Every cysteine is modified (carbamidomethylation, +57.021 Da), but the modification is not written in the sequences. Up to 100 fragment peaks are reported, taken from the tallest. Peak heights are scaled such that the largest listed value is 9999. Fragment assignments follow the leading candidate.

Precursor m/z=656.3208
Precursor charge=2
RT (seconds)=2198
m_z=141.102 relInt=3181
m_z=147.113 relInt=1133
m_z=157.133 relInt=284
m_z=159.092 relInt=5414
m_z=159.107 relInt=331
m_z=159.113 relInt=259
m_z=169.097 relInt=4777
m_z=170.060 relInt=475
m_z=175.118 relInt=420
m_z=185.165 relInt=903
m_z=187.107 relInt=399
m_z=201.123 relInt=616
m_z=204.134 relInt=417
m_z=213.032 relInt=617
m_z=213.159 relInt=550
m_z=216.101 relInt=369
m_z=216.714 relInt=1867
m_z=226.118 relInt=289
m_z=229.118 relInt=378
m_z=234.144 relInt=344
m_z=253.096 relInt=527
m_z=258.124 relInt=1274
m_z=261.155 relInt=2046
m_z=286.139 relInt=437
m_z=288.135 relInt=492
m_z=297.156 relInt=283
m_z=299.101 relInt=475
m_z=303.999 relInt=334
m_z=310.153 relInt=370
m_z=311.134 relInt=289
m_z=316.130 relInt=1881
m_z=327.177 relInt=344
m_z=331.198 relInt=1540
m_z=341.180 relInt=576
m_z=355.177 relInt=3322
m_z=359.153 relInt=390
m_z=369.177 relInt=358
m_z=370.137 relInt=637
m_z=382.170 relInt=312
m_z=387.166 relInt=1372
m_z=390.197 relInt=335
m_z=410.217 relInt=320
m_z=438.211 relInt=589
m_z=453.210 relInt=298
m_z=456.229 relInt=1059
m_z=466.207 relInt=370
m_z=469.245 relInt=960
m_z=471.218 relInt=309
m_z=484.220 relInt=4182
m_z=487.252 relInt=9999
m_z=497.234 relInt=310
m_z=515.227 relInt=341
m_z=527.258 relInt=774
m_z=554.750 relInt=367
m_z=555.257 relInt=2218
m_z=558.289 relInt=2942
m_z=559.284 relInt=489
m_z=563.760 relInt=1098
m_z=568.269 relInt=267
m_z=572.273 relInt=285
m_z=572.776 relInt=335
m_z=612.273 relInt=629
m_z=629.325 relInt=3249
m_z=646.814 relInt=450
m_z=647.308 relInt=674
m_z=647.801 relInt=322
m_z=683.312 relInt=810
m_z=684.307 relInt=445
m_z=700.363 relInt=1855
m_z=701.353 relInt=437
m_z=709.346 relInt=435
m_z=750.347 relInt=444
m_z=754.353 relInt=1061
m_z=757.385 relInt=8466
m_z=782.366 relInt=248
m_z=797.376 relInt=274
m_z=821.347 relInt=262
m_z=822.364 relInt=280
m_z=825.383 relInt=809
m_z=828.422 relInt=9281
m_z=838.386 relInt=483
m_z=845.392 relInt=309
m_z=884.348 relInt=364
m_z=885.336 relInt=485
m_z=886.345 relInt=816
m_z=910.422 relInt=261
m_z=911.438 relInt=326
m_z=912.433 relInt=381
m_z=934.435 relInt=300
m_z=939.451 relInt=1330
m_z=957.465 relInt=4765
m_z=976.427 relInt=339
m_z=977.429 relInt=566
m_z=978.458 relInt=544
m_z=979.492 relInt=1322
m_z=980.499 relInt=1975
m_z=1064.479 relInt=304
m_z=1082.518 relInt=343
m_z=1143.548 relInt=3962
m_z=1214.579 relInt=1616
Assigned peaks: 147.113 y1 | 204.134 y2 | 261.155 y3 | 390.197 y4 | 487.252 y5 | 558.289 y6 | 629.325 y7 | 700.363 y8 | 757.385 y9 | 828.422 y10 | 957.465 y11 | 1143.548 y12 | 572.273 y12++ | 1214.579 y13 | 169.097 b2 | 355.177 b3 | 484.220 b4 | 555.257 b5 | 612.273 b6 | 683.312 b7 | 754.353 b8 | 825.383 b9 | 187.107 y2-NH3 | 469.245 y5-H2O | 939.451 y11-H2O | 563.760 y12-NH3++ | 466.207 b4-H2O | 141.102 a2 | 527.258 a5 | 647.801 precursor-NH3++ | 258.124 internal-AW | 288.135 internal-WE-CO | 316.130 internal-WE | 369.177 internal-AAPE | 387.166 internal-AWE | 159.092 immonium W | 572.776 y12++ isotope
Top hit: PAWEAGAAAPEGGK (prob. 0.99)
PTMs: none; Calculated monoisotopic mass: 1310.6255 Da; Matched intensity: 73%; Backbone bonds with an ion: 13 of 13; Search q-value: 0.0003; Protein match: LOC508963 protein (OTULIN, A6QLU9); Residues: 21-34; Precursor neutral mass: 1310.627 Da; Order taken from the database: none

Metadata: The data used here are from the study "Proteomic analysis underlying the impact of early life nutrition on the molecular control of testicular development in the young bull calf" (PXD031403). The biological source of the sample is Bos taurus. Recorded for this sample: material: testes parenchyma. The digestion used trypsin. The instrument was Q Exactive, and the fragmentation method was HCD.